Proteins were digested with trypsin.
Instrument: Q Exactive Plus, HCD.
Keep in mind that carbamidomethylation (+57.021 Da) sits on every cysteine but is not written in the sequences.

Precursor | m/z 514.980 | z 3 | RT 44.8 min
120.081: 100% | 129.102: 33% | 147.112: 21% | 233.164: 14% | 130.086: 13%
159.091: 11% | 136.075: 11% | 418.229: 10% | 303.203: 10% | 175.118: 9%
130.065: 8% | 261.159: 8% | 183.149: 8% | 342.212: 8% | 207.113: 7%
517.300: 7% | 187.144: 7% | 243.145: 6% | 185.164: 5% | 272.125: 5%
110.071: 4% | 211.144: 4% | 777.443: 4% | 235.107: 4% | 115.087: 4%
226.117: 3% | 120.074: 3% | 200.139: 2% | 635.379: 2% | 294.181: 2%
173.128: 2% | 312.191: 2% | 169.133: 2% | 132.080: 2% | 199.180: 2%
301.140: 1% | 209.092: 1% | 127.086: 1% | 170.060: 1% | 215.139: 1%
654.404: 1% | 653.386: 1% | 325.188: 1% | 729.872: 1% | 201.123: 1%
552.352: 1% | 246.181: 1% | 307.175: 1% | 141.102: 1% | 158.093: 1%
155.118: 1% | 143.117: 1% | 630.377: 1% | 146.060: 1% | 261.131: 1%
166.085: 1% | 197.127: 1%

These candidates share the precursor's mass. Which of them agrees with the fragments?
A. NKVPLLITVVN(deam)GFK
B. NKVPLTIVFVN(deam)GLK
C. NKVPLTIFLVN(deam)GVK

The answer is C, NKVPLTIFLVN(deam)GVK. The counts of b and y ions that match are 5 for A, 6 for B and 10 for C.

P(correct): 0.99
Matched peaks:
F immonium: 120.081
y1-H2O: 129.102
y1-NH3: 130.086
y1: 147.112
VP-CO internal: 169.133
PL-CO internal: 183.149
LT-CO internal: 187.144
VP internal: 197.127
PL internal: 211.144
LT internal: 215.139
b2-NH3: 226.117
IF-CO internal: 233.164
b2: 243.145
y2: 246.181
IF internal: 261.159
VN(deam)G internal: 272.125
PLT-H2O internal: 294.181
y3: 303.203
y6-NH3^2+: 307.175
PLT internal: 312.191
b3-NH3: 325.188
b3: 342.212
y4: 418.229
y5: 517.300
b5: 552.352
y6: 630.377
b6-H2O: 635.379
y7: 777.443